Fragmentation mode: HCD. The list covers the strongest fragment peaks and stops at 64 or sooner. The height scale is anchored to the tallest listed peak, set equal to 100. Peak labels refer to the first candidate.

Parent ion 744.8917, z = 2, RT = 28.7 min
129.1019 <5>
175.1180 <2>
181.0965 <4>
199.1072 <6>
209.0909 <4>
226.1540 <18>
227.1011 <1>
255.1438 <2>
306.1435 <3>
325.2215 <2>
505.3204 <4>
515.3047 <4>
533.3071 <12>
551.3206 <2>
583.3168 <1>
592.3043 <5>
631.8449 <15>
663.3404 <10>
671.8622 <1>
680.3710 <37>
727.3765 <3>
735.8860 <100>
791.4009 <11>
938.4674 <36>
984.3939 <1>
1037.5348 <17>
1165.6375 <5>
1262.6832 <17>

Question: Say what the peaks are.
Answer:
175.1180: y1
592.3043: y5
663.3404: y6
791.4009: y7
938.4674: y8
1037.5348: y9
1165.6375: y10
583.3168: y10++
1262.6832: y11
631.8449: y11++
680.3710: y12++
227.1011: b2
551.3206: b5
671.8622: y12-NH3++
209.0909: b2-H2O
306.1435: b3-H2O
533.3071: b5-H2O
199.1072: a2
735.8860: prec-H2O++
226.1540: internal PK
325.2215: internal PKV

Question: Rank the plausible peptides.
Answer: EPPKVFQASTQTR (0.99)

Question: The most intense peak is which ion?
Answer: The m/z 735.8860 peak is prec-H2O++, meaning the whole peptide after loss of water.

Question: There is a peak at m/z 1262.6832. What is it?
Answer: m/z 1262.6832 is y11: the last 11 residues (PKVFQASTQTR), charge 1+.